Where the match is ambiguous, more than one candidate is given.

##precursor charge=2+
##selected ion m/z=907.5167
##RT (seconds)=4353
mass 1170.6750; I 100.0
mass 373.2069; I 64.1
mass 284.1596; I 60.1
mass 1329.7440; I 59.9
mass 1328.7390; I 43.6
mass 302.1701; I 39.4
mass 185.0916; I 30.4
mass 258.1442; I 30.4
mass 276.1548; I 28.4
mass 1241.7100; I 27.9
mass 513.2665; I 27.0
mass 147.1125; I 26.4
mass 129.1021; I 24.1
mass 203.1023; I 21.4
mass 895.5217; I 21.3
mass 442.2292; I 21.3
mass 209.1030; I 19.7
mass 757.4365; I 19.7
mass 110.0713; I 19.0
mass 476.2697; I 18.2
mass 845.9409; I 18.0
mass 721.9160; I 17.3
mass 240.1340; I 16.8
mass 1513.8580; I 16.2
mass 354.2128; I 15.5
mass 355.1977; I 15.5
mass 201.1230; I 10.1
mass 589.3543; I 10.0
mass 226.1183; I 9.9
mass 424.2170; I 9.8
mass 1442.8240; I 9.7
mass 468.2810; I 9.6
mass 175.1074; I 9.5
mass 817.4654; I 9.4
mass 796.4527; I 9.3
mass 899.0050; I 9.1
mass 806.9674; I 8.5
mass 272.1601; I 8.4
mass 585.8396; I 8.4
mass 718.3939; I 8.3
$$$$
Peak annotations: y(1) = 147.1125 | y(2) = 276.1548 | y(4) = 476.2697 | y(5) = 589.3543 | y(6) = 718.3939 | y(7) = 817.4654 | y(10) = 1170.6750 | y(10) 2+ = 585.8396 | y(11) = 1241.7100 | y(12) = 1328.7390 | b(2) = 203.1023 | b(3) = 302.1701 | b(4) = 373.2069 | y(1)-H2O = 129.1021 | y(2)-H2O = 258.1442 | b(2)-H2O = 185.0916 | b(3)-H2O = 284.1596 | b(4)-H2O = 355.1977 | b(5)-H2O = 468.2810 | a(2) = 175.1074 | parent-NH3 2+ = 899.0050 | internal TV = 201.1230 | internal PQ = 226.1183 | internal TVA = 272.1601 | internal PQK = 354.2128 | y(12) M+1 = 1329.7440
Suggested sequence: TTVALSAPQKVELTVEK 0.99
Mods: none
Chemical formula: C80H140N20O27
Monoisotopic mass: 1813.0197 Da
Precursor mass error: -0.5 ppm
Intensity explained: 75%
Protein's organism: Equus caballus
Stretches of unproven order: P8-K10, T14-V15

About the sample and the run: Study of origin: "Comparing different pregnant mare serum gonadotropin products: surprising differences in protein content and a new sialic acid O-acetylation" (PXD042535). The material is from Equus caballus. Recorded for this sample: material: pregnant mare serum gonadotropin product; product: company D. The proteins were cleaved with trypsin. Tandem mass spectra were obtained on Q Exactive.